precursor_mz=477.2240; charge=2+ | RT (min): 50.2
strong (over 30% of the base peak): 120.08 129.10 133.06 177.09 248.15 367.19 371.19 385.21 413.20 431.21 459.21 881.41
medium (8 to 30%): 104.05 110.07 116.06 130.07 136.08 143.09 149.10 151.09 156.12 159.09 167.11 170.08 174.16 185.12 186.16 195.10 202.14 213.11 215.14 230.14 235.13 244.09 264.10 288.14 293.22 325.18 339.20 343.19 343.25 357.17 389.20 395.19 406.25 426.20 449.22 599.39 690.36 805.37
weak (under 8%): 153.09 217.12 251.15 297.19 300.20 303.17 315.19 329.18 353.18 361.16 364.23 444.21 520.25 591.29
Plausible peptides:
  DQLSFVMN [firm]
Mods: none | Monoisotopic mass: 952.4324 Da | Precursor mass error: +1.1 ppm | Share of listed intensity explained: 18% | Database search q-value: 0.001 | Precursor neutral mass: 952.433 Da | Specificity: one end was not made by the enzyme | Residues the ladder does not order: D1-Q2
Peak labels: 133.06 [y_1 +N], 264.10 [y_2 +M], 244.09 [b_2 +DQ], 357.17 [b_3 +L], 444.21 [b_4 +S], 591.29 [b_5 +F], 426.20 [b_4-H2O], 329.18 [a_3], 104.05 [immonium M], 120.08 [immonium F]

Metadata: Proteolysis was carried out with trypsin.